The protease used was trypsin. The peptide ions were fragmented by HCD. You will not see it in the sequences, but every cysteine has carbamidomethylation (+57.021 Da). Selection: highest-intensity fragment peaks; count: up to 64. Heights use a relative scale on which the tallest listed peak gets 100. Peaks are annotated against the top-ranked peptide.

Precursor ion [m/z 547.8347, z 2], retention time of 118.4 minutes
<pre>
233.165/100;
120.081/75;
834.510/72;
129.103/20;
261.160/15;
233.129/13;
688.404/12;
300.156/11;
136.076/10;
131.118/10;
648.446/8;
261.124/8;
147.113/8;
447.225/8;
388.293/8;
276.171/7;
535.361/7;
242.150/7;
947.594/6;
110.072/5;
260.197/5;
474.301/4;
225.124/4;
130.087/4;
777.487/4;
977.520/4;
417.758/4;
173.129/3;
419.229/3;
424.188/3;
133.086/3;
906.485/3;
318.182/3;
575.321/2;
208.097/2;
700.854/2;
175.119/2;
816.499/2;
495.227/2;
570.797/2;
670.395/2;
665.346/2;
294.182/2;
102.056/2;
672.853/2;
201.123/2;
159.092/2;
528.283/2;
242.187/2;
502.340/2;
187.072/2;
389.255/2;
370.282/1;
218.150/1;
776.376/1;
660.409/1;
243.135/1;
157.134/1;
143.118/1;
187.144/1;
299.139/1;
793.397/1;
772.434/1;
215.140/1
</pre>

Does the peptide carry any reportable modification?
No modifications to list.

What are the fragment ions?
102.056,Imm-E
120.081,Imm-F
129.103,y1-H2O
130.087,y1-NH3
147.113,y1
187.072,internal-GE
215.140,internal-EL-CO
225.124,internal-EL-H2O
233.165,a2
242.187,y2-H2O
243.135,internal-EL
260.197,y2
261.160,b2
276.171,internal-FK
300.156,internal-IGE
318.182,b3
370.282,y3-H2O
388.293,y3
389.255,internal-LFK
417.758,y7^2+
419.229,a4
447.225,b4
474.301,y8^2+
502.340,internal-LFKL
535.361,y4
648.446,y5
777.487,y6
816.499,y7-H2O
834.510,y7
947.594,y8

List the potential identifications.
{"FIGELFKLK": "99%"}